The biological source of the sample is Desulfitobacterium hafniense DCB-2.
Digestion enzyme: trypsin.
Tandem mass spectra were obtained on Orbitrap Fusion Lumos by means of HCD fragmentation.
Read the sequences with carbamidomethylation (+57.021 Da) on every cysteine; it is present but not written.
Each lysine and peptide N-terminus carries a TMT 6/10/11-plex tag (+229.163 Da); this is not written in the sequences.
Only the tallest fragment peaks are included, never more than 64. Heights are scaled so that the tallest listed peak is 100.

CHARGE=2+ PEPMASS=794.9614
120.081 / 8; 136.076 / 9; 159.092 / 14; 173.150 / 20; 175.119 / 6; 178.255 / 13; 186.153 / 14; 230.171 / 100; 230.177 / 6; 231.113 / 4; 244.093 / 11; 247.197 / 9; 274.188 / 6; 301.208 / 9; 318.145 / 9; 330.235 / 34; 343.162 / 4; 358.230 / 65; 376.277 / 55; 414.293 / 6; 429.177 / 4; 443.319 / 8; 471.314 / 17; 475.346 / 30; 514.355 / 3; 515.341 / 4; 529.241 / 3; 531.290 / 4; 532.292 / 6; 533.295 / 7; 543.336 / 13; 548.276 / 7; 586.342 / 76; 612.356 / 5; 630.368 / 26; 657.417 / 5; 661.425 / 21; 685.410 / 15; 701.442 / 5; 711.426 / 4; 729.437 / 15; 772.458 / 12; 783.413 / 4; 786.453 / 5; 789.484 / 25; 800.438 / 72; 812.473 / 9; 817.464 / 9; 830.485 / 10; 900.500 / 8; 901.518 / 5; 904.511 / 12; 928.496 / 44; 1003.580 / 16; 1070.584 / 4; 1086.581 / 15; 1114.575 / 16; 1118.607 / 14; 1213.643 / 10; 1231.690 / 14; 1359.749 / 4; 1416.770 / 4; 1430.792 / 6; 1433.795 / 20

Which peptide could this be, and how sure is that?
QIDVDQWVK (0.99)

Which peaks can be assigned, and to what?
cleaved tag	230.171
b3	586.342
b5	800.438
b1	358.230
y1	376.277
b6	928.496
a1	330.235
y2	475.346
y4	789.484
y3	661.425
b2	471.314
y6	1003.580
b7	1114.575
b4	685.410
a7	1086.581
y8	1231.690
y7	1118.607
imm. W	159.092
y4-NH3	772.458
y5	904.511
internal DQ	244.093
b8	1213.643
a6	900.500
a2	443.319
a4	657.417
precursor-NH3^2+	786.453
b5-NH3	783.413
internal VDQ	343.162
internal VDQW	529.241

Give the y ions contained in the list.
y1, y2, y3, y4, y5, y6, y7 and y8.